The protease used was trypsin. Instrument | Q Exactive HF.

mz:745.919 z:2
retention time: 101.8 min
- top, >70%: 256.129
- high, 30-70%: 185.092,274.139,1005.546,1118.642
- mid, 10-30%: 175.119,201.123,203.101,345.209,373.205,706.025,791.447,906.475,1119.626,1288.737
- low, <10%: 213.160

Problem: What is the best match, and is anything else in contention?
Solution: TTAVLVDNRFQVK 99%

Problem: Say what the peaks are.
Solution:
m/z 185.092: b_2-H2O
m/z 203.101: b_2
m/z 213.160: VL internal
m/z 256.129: b_3-H2O
m/z 274.139: b_3
m/z 345.209: a_4
m/z 373.205: b_4
m/z 791.447: y_6
m/z 906.475: y_7
m/z 1005.546: y_8
m/z 1118.642: y_9
m/z 1288.737: y_11

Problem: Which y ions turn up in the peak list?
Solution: y6, y7, y8, y9 and y11.